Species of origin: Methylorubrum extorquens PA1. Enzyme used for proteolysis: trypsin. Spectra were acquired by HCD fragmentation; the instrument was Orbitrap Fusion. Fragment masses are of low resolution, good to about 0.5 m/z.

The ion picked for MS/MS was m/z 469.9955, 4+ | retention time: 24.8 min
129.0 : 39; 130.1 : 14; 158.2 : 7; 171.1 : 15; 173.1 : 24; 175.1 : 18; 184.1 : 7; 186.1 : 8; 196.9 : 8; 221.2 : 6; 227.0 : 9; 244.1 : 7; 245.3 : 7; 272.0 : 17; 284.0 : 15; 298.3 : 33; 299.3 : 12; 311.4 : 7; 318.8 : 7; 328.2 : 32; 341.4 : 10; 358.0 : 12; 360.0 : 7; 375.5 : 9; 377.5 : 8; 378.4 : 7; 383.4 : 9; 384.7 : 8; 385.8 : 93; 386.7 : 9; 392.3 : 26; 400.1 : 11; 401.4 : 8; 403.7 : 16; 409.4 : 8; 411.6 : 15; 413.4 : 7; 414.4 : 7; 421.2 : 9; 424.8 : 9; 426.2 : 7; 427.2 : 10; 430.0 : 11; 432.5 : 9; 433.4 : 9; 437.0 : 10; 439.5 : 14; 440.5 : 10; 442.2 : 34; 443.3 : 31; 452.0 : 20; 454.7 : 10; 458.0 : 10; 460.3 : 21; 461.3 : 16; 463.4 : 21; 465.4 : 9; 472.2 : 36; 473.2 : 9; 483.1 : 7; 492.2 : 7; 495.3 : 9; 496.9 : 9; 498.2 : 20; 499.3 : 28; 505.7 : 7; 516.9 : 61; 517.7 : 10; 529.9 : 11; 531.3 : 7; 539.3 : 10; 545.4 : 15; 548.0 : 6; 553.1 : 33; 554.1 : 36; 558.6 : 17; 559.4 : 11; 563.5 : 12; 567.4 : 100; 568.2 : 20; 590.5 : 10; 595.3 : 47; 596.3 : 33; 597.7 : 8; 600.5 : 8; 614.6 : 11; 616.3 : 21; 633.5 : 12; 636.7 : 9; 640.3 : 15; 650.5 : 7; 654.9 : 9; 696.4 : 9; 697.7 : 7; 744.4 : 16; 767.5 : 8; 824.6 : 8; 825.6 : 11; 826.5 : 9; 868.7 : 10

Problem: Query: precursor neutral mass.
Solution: Multiplying (m/z − 1.00728) by 4 gives a neutral mass of 1875.953 Da.

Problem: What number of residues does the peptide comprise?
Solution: A total of 16 residues.

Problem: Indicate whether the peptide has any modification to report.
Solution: Modifications to report: none.

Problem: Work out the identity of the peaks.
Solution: 173.1 a2, 175.1 y1, 328.2 y5^2, 385.8 y6^2, 472.2 b4, 473.2 b4+i, 496.9 b9^2, 499.3 y4, 516.9 y8^2, 567.4 y9^2, 616.3 b6, 744.4 b7

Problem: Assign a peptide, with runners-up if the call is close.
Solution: SLRDSGKTFDDRPNIR
Confidence: 0.99
Competing matches: none

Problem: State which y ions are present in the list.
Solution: y1, y4, y5, y6, y8 and y9.